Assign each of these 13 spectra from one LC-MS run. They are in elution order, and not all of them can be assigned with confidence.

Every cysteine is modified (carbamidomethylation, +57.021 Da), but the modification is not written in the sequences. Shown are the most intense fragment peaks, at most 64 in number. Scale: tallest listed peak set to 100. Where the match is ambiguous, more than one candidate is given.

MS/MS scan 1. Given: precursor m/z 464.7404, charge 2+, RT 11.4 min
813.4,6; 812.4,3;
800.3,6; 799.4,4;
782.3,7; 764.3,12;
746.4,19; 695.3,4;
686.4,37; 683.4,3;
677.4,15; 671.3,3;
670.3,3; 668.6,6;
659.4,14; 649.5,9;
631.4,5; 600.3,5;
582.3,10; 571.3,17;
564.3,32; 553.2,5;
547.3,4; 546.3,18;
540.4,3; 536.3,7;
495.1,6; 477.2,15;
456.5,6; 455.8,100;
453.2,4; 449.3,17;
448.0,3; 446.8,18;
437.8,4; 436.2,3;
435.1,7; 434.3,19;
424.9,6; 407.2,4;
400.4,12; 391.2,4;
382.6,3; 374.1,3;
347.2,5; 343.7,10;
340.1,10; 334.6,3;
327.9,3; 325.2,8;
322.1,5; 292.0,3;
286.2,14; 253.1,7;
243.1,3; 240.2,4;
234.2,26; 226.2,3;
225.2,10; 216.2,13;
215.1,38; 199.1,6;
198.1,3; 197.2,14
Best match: ELDHSISK
Reliability: very strong, 99%
Lower-ranked matches: -
Modifications: none; Calculated monoisotopic mass: 927.4662 Da; Taxon: Mus musculus; Order not fixed by the main ion series: S7-K8
Assignments: parent-H2O++ (455.8), a2+ (215.1), y6+ (686.4), b5-H2O+ (564.3), y2+ (234.2), y4+ (434.3), y5+ (571.3), b6-H2O+ (677.4), b4-H2O+ (477.2), y5++ (286.2), y7++ (400.4), b7-H2O+ (764.3), b3-H2O+ (340.1), y6++ (343.7), b2-H2O+ (225.2), b5+ (582.3), y4+ isotope (435.1), y3+ (347.2), y7+ (799.4), b2+ (243.1)

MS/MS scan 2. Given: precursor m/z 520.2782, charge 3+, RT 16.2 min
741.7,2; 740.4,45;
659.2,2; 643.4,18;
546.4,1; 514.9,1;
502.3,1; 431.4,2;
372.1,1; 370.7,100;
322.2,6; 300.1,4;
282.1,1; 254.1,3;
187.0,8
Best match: AGGGGAGRGVGAPPPPQR
Reliability: weak, 60%
Lower-ranked matches: -
Assignments: b10++ (370.7), b10+ (740.4), b5+ (300.1)

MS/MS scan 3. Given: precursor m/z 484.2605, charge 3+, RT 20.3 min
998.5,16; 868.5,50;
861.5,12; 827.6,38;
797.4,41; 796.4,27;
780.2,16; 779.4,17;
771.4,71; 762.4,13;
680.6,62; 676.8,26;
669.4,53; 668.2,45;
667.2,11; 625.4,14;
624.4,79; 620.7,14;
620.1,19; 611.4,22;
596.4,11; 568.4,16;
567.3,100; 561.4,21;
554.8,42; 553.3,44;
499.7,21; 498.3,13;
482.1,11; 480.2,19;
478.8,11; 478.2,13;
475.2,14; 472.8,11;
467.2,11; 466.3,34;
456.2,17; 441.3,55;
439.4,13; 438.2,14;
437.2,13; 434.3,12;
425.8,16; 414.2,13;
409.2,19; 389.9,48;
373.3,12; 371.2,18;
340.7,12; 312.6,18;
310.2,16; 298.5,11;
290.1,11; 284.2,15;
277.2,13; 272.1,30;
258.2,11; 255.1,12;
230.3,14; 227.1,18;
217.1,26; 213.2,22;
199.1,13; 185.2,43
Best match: NRPNAAFLSAHPR
Reliability: very strong, 99%
Lower-ranked matches: -
Modifications: none; Calculated monoisotopic mass: 1449.7589 Da; Taxon: Mus musculus; Order not fixed by the main ion series: N1-A5, P12-R13
Assignments: y5+ (567.3), b6+ (624.4), b7+ (771.4), y6+ (680.6), b5+ (553.3), y7+ (827.6), y2+ (272.1), y3+ (409.2), y4+ (480.2), b6++ (312.6), y5+ isotope (568.4), y5++ (284.2), b6+ isotope (625.4), y7++ (414.2), b5++ (277.2), y6++ (340.7)

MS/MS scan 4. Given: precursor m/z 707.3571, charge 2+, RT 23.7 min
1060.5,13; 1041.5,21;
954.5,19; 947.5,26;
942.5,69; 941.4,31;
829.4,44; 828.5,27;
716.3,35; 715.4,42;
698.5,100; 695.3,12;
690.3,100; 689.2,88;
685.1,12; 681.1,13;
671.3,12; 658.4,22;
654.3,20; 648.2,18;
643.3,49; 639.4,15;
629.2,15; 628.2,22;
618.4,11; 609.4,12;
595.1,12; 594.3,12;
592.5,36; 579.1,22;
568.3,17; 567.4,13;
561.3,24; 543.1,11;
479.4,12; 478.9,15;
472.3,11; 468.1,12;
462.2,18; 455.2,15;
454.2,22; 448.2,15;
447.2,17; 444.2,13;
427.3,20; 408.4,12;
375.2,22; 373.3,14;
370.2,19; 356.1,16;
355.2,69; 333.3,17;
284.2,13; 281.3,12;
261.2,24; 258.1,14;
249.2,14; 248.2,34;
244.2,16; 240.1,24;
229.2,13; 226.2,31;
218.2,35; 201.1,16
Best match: LKMPDMHVSMPK
Reliability: very strong, 99%
Lower-ranked matches: -
Modifications: none; Calculated monoisotopic mass: 1412.6978 Da; Taxon: Mus musculus; Order not fixed by the main ion series: L1-M3, P4-D5, M6-H7, P11-K12
Assignments: b3-H2O+ (355.2), y7+ (829.4), y2-H2O+ (226.2), y5+ (561.3), y3+ (375.2), y9+ (1041.5), y4+ (462.2), b5-NH3+ (568.3), y2+ (244.2), b3+ (373.3), b5-H2O+ (567.4), y4-H2O+ (444.2)

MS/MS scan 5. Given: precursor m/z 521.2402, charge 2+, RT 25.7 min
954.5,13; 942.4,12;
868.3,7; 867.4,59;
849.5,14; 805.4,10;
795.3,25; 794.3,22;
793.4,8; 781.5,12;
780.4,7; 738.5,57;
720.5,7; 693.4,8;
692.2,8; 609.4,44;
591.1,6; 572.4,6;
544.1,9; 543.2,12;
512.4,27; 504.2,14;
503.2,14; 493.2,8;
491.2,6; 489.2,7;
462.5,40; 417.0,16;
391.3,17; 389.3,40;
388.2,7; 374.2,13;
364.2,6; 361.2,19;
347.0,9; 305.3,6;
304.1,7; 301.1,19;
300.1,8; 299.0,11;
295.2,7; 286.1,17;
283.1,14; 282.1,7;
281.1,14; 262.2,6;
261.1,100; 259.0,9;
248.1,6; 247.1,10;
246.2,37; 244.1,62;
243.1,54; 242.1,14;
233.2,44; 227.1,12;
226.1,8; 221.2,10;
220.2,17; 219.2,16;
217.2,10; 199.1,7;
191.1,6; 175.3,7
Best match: SSEEFTDVK
Reliability: very strong, 99%
Lower-ranked matches: -
Modifications: none; Calculated monoisotopic mass: 1040.4662 Da; Taxon: Mus musculus; Order not fixed by the main ion series: V8-K9
Assignments: y7+ (867.4), y6+ (738.5), y5+ (609.4), y4+ (462.5), y2+ (246.2), parent-H2O++ (512.4), y3+ (361.2), b3-H2O+ (286.1), y7-H2O+ (849.5), y8+ (954.5), b3+ (304.1), y6-H2O+ (720.5), y7+ isotope (868.3), b2+ (175.3)

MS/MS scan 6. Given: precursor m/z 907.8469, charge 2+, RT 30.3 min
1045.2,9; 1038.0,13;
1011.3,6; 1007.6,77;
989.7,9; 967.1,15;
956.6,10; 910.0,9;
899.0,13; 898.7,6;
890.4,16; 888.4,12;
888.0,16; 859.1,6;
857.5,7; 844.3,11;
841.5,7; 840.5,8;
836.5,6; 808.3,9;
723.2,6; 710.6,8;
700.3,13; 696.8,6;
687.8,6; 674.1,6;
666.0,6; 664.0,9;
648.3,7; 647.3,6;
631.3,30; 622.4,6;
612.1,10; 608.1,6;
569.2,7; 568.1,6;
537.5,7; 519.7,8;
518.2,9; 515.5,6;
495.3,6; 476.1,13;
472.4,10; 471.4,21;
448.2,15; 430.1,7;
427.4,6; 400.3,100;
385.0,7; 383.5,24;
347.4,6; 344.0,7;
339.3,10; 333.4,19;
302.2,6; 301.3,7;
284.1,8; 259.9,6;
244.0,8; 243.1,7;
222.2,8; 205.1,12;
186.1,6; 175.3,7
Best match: FGQDCAETCDCAPGAR
Reliability: very strong, 99%
Lower-ranked matches: -
Modifications: only the fixed ones; Calculated monoisotopic mass: 1813.6818 Da; Taxon: Mus musculus; Order not fixed by the main ion series: F1-G2, A6-E7, T8-D10, P13-A15
Assignments: y4+ (400.3), y9+ (1007.6), y6+ (631.3), y5+ (471.4), b3+ (333.4), b4+ (448.2), parent-H2O++ (899.0), b2+ (205.1), y8-H2O+ (888.4), b7+ (808.3), b4-H2O+ (430.1), y1+ (175.3), b5+ (608.1)

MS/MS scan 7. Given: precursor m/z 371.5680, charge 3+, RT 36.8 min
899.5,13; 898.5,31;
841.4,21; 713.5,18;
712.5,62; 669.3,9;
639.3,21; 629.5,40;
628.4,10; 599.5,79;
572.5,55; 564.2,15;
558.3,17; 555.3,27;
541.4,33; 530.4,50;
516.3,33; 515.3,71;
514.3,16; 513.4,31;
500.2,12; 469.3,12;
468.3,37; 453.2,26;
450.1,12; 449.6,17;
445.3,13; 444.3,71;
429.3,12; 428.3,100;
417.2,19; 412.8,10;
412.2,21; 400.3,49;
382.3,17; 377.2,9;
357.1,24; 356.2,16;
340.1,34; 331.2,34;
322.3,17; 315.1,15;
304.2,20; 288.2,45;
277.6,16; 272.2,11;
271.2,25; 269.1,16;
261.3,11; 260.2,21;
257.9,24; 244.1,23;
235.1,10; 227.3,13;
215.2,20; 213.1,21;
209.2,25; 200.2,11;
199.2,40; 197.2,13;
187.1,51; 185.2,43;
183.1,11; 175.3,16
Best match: RGTLIQGVLR
Reliability: very strong, 98%
Lower-ranked matches: -
Modifications: none; Calculated monoisotopic mass: 1111.6826 Da; Taxon: Mus musculus; Order not fixed by the main ion series: R1-T3, G7-V8, L9-R10
Assignments: b4+ (428.3), y4+ (444.3), y2+ (288.2), b5+ (541.4), b5++ or y2-NH3+ (271.2), b3+ (315.1), b2-NH3+ (197.2), y4+ isotope (445.3), b4+ isotope (429.3)

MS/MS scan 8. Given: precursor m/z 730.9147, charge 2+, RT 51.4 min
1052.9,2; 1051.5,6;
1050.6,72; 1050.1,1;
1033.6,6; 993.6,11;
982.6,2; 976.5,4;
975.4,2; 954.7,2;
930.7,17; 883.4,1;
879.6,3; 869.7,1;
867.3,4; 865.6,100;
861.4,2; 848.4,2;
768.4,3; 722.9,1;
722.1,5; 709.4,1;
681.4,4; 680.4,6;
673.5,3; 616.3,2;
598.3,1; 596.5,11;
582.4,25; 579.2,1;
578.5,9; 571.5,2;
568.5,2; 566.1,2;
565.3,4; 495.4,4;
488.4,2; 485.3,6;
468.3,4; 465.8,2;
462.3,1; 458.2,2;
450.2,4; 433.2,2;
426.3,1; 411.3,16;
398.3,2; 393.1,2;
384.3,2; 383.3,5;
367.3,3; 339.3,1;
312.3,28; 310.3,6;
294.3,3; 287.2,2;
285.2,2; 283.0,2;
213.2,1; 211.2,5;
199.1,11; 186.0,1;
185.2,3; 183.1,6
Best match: GQPQVPPEGLALVR
Reliability: strong, 90%
Lower-ranked matches: -
Modifications: none; Calculated monoisotopic mass: 1459.8147 Da; Taxon: Mus musculus; Order not fixed by the main ion series: G1-Q4, V5-R14
Assignments: y10+ (1050.6), b4+ (411.3), y10+ isotope (1051.5), y10-NH3+ (1033.6), a4+ (383.3), parent-H2O++ (722.1), b4-H2O+ (393.1)

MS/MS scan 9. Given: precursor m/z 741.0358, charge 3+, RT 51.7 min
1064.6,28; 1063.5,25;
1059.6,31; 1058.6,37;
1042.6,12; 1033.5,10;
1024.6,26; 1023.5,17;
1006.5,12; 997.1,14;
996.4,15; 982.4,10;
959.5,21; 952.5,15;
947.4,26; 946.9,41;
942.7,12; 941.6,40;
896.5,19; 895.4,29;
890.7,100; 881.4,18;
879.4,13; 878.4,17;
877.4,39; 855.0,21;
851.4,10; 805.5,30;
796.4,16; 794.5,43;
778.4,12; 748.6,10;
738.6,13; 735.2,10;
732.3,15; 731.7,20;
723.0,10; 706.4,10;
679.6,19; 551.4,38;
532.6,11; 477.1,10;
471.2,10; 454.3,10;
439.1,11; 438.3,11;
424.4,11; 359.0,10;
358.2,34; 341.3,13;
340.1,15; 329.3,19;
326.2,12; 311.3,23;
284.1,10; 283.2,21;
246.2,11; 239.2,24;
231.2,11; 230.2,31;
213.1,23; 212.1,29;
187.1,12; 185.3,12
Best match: GATVLAVDEEGHTPALACAPNK
Reliability: strong, 90%
Lower-ranked matches: -
Modifications: only the fixed ones; Calculated monoisotopic mass: 2220.0845 Da; Taxon: Mus musculus; Order not fixed by the main ion series: G1-T3, D8-T13, P14-A19, P20-K22
Assignments: y17++ (890.7), y18++ (946.9), y9+ (941.6), y3+ (358.2), b3+ (230.2), y15++ (805.5), b3-H2O+ (212.1), y10-H2O+ or b11-H2O+ (1024.6), b4-H2O+ (311.3), y16++ (855.0), b4+ (329.3), y19++ (996.4), y10+ or b11+ (1042.6), y9+ isotope (942.7), parent-H2O+++ (735.2)

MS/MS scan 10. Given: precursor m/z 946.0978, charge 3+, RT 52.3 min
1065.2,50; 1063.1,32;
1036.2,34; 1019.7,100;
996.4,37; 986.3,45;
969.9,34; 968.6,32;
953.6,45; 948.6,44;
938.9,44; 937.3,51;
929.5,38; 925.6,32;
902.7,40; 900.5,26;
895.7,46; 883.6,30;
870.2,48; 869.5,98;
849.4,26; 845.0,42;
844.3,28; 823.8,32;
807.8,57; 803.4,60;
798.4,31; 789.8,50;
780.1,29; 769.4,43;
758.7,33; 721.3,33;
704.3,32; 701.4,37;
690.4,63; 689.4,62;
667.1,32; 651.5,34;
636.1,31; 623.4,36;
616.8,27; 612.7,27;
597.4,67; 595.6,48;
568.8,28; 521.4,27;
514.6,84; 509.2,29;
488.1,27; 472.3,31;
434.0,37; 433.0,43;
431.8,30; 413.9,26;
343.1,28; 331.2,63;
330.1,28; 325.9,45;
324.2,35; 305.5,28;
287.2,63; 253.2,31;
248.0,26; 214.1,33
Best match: SCSMELHGEGNQEPGSPAVFAHPLER
Reliability: strong, 90%
Lower-ranked matches: -
Modifications: only the fixed ones; Calculated monoisotopic mass: 2835.2705 Da; Taxon: Mus musculus; Order not fixed by the main ion series: S1-L6, H7-G15, S16-V19, F20-A21, P23-R26
Assignments: y7+ (869.5), y4+ (514.6), y20++ (1065.2), y5+ (651.5), y11++ (612.7)

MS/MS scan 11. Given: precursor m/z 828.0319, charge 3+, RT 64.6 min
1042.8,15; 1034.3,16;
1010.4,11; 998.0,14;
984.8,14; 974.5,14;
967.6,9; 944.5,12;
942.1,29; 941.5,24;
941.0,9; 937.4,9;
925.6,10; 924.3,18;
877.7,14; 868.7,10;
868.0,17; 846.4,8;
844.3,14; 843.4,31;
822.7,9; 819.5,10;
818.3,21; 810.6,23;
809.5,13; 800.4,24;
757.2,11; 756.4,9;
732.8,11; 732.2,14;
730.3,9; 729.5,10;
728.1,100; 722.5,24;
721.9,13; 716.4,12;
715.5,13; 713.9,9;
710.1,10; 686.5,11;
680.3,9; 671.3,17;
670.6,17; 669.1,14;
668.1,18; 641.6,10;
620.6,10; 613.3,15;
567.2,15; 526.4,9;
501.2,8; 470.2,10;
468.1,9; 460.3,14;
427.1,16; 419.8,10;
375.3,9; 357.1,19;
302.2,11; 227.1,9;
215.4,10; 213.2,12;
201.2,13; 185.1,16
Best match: DGEPPQMLLEDSNNVDDSVHDR
Reliability: strong, 90%
Lower-ranked matches: -
Modifications: none; Calculated monoisotopic mass: 2481.0714 Da; Taxon: Mus musculus; Order not fixed by the main ion series: D1-E10, D11-N13, D17-V19, H20-R22
Assignments: y6+ (728.1), y7+ (843.4), y8+ (942.1), y3+ (427.1), b11++ or y5+ (613.3), b16++ (877.7), y7+ isotope (844.3), y12++ (686.5), y6-H2O+ (710.1), b13++ (713.9)

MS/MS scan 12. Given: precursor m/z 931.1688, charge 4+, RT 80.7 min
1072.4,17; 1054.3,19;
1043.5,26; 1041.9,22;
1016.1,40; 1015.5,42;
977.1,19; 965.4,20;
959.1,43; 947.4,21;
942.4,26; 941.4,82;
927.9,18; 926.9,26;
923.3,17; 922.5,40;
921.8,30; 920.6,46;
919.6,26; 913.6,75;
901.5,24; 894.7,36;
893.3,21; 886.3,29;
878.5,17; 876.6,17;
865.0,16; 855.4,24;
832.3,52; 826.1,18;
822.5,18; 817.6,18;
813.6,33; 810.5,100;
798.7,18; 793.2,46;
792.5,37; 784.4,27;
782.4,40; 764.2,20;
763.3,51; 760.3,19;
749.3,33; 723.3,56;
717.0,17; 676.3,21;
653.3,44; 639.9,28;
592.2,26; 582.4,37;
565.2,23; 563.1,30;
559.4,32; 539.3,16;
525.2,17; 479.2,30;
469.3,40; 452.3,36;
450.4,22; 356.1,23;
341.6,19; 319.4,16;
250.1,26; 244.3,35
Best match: [-17.0265]-QAPQVHVDHEVAHGPESDLFSETSSIMSGSEMSGR
Reliability: strong, 90%
Lower-ranked matches: -
Modifications: cyclisation to pyroglutamate on the N-terminus; Calculated monoisotopic mass: 3720.6421 Da; Taxon: Mus musculus; Order not fixed by the main ion series: Q1-E10, V11-S17, F20-E22, G29-E31, S33-R35
Assignments: y8+ (810.5), y9+ (941.4), y7+ (723.3), b23+++ (832.3), b18++ (959.1), b19++ (1015.5), b10++ (563.1), b18+++ (639.9), y9+ isotope (942.4), parent-H2O++++ (926.9), b17++ (901.5), y4+ (450.4), y10+ (1054.3), b22+++ (798.7), y3+ (319.4)

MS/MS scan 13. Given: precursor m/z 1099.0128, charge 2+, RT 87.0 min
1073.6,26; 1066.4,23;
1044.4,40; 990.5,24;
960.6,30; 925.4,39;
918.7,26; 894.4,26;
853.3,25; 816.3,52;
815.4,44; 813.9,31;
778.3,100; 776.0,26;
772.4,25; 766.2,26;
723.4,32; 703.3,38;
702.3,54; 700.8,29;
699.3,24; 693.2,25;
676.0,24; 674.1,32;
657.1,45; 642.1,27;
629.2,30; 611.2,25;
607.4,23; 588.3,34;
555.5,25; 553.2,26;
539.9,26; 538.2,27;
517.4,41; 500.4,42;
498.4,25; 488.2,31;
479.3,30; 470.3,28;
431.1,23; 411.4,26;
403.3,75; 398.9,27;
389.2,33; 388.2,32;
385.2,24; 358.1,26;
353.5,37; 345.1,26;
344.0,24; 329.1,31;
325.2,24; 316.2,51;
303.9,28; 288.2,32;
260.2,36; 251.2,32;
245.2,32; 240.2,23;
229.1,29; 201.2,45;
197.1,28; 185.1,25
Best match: SAEDLTDGSYDDILNAEQLK
Reliability: strong, 90%
Lower-ranked matches: -
Modifications: none; Calculated monoisotopic mass: 2196.0070 Da; Taxon: Mus musculus; Order not fixed by the main ion series: S1-E3, L5-I13, Q18-K20
Assignments: b4+ (403.3), y6+ (702.3), y7+ (815.4), y4+ (517.4), y2+ or a3+ (260.2), y5+ (588.3), b3+ (288.2), y3+ (388.2), b5-H2O+ (498.4), b4-H2O+ (385.2)

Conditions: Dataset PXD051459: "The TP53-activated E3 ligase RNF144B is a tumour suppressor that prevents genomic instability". Sample source (organism): Mus musculus. Sample conditions: material: oncogene-expressing (E1A, HRas G12V) mouse embryonic fibroblasts; genotype: Rnf144b knockdown (shRNA); medium: DMEM with 10% FBS. The enzyme used for digestion was trypsin. How were the spectra acquired? On Orbitrap Eclipse, using HCD. Fragment masses are of low resolution, good to about 0.5 m/z.